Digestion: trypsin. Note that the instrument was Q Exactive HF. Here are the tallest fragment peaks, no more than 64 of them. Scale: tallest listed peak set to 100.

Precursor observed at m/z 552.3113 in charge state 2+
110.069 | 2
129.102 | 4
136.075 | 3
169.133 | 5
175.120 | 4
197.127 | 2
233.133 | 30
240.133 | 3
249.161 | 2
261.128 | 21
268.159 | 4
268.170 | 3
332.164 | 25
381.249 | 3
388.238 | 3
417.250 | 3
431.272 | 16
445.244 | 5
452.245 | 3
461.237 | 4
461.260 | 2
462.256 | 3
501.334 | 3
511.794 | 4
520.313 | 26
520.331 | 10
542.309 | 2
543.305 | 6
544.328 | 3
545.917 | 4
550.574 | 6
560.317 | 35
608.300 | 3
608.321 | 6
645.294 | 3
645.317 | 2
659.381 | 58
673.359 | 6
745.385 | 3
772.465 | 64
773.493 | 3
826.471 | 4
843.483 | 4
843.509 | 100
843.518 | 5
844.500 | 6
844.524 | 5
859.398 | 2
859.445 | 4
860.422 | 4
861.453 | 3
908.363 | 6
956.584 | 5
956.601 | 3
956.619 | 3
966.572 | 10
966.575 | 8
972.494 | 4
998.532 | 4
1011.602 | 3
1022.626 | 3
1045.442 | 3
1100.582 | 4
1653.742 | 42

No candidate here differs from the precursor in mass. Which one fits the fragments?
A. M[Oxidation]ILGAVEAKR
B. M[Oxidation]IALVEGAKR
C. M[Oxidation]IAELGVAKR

Answer: B (M[Oxidation]IALVEGAKR).

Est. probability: 99%
Identified fragments: 843.509 = y8, 772.465 = y7, 659.381 = y6, 560.317 = y5, 233.133 = a2, 520.313 = parent-CH4SO++, 332.164 = b3, 261.128 = b2, 431.272 = y4, 543.305 = parent-H2O++, 673.359 = b6, 445.244 = b4, 956.584 = y9, 175.120 = y1, 826.471 = y8-NH3, 417.250 = a4, 381.249 = b4-CH4SO, 542.309 = y5-H2O, 197.127 = b2-CH4SO